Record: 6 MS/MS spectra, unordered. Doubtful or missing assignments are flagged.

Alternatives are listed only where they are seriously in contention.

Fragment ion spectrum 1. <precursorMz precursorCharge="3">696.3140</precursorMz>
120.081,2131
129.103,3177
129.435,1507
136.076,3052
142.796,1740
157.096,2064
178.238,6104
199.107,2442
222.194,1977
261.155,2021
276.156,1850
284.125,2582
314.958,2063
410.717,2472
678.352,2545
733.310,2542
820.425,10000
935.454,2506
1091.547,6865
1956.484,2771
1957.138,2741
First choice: EFQEAQMMGVDPDAYLNK as its M+1 isotope 0.90
Labelled peaks:
| m/z | ion |
|---|---|
| 261.155 | y2+ +NK |
| 820.425 | y7+ |
| 410.717 | y7++ |
| 935.454 | y8+ +D |
| 1091.547 | y10+ +GV |
| 129.103 | y1-H2O+ |
| 284.125 | PDA internal |
| 120.081 | imm. F |
| 136.076 | imm. Y |

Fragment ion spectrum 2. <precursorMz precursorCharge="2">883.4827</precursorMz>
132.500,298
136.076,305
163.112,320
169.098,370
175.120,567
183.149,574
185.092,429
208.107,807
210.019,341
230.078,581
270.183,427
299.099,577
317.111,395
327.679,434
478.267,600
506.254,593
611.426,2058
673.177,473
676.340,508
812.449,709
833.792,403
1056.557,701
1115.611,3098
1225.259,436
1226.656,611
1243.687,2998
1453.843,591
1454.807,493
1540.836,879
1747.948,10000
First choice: QPSPIQSQAW[+31.9898]PILLR 0.35
Labelled peaks:
| m/z | ion |
|---|---|
| 175.120 | y1+ +R |
| 611.426 | y5+ |
| 1115.611 | y9+ |
| 1243.687 | y10+ +Q |
| 1453.843 | y12+ +PI |
| 1540.836 | y13+ +S |
| 1226.656 | y10-NH3+ |
| 208.107 | b2-H2O+ |
| 506.254 | b5-NH3+ |

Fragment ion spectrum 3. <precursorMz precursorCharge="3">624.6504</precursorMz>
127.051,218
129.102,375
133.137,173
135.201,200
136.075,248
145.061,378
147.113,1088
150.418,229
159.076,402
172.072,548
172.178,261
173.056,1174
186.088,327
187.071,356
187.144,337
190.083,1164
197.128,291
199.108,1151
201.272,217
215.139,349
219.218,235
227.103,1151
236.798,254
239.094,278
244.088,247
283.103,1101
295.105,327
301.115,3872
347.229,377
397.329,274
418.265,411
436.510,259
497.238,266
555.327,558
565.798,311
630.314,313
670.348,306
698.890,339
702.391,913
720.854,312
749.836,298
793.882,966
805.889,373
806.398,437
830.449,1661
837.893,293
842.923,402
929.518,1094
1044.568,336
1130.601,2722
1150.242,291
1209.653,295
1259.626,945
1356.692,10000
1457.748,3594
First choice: DGQITPESNVQFHASLK as its M+1 isotope 0.99
Labelled peaks:
| m/z | ion |
|---|---|
| 147.113 | y1+ +K |
| 347.229 | y3+ +SL |
| 418.265 | y4+ +A |
| 555.327 | y5+ +H |
| 702.391 | y6+ +F |
| 830.449 | y7+ +Q |
| 929.518 | y8+ +V |
| 1130.601 | y10+ +SN |
| 565.798 | y10++ |
| 1259.626 | y11+ +E |
| 630.314 | y11++ |
| 1356.692 | y12+ +P |
| 1457.748 | y13+ +T |
| 173.056 | b2+ +DG |
| 301.115 | b3+ +Q |
| 129.102 | y1-H2O+ |
| 720.854 | y13-NH3++ |
| 283.103 | b3-H2O+ |
| 497.238 | b5-H2O+ |
| 145.061 | a2+ |
| 159.076 | AS internal |
| 186.088 | GQ internal |
| 187.144 | IT-CO internal |
| 197.128 | IT-H2O internal |
| 199.108 | TP internal |
| 215.139 | IT internal |
| 227.103 | PE internal |

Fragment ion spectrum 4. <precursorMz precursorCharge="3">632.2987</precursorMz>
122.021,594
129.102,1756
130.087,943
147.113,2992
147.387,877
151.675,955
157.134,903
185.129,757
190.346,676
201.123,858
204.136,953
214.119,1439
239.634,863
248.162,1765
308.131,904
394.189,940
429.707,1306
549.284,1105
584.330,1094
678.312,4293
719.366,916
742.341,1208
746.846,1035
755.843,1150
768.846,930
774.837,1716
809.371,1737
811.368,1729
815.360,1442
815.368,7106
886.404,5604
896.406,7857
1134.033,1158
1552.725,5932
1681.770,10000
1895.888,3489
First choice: GGVEALEHALSMESDVTK plus a sodium ion in place of a proton (+21.982 Da), site not determined 0.90
Labelled peaks:
| m/z | ion |
|---|---|
| 147.113 | y1+ +K |
| 248.162 | y2+ +T |
| 549.284 | y5+ +SDV |
| 809.371 | y7+ +ME |
| 896.406 | y8+ +S |
| 1552.725 | y14+ |
| 1681.770 | y15+ +E |
| 214.119 | b3+ +GGV |
| 678.312 | b7+ |
| 815.368 | b8+ +H |
| 886.404 | b9+ +A |
| 774.837 | b15++ |
| 129.102 | y1-H2O+ |
| 130.087 | y1-NH3+ |
| 815.360 | b16-H2O++ |
| 157.134 | AL-CO internal |
| 185.129 | AL internal |
| 201.123 | LS internal |

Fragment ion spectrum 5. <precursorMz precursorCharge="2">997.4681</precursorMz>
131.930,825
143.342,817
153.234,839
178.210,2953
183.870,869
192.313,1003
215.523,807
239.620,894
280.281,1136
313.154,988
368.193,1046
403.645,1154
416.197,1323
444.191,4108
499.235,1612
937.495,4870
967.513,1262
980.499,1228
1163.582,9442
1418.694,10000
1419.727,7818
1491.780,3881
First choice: SPAGMMPGTPEPHGSLAEAR as its M+1 isotope 0.90
Labelled peaks:
| m/z | ion |
|---|---|
| 937.495 | y9+ |
| 1163.582 | y11+ +PE |
| 1418.694 | y14+ +PGT |
| 313.154 | b4+ |
| 444.191 | b5+ +M |
| 416.197 | a5+ |

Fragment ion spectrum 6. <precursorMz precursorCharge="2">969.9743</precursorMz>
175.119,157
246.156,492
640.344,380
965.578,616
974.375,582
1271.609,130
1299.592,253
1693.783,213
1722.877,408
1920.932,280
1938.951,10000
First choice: SEAIEYSGDLLVPPAEAR with a sodium ion in place of a proton (+21.982 Da) (unlocalised) 0.40
Labelled peaks:
| m/z | ion |
|---|---|
| 175.119 | y1+ +R |
| 246.156 | y2+ +A |
| 640.344 | y6+ |
| 965.578 | y9+ +LLV |
| 1722.877 | y16+ |
| 974.375 | b9+ |
| 1299.592 | b12+ +LLV |
| 1693.783 | b16+ |
| 1271.609 | a12+ |
| 1938.951 | precursor+ |

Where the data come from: Species listed for the study: Spodoptera frugiperda and Trichoplusia ni. Protease used: trypsin. These are deconvoluted peaks, so an ion of higher charge, the precursor included, can appear at its 1+ m/z.